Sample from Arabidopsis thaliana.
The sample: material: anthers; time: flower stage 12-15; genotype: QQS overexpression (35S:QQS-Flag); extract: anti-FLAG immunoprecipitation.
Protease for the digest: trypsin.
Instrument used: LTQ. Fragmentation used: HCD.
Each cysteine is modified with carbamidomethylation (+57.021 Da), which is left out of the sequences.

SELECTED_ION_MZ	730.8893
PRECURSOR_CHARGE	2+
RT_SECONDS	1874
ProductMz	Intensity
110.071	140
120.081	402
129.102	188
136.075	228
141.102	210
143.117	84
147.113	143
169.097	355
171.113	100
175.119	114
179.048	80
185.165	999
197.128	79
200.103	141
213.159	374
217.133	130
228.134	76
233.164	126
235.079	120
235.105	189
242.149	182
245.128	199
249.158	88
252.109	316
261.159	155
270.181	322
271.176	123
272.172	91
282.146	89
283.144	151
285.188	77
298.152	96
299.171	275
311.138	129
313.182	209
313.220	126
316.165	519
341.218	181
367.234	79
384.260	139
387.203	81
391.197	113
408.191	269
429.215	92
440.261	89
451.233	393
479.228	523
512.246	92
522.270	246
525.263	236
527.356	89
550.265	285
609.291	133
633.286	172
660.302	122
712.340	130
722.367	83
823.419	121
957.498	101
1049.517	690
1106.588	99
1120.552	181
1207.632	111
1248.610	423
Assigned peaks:
y1 147.113
y5 609.291
y6 722.367
y7 823.419
y9 1049.517
y9^2+ 525.263
y10 1120.552
y12 1248.610
b2 213.159
b3 270.181
b4 341.218
y1-H2O 129.102
a2 185.165
GAA internal 200.103
IGA internal 242.149
Call: VIGAAPETITETMK
Chance of being right: 99%
Mods: none
Precursor error: +3.3 ppm
Matched intensity: 35%
Cleavages seen: 8 of 13
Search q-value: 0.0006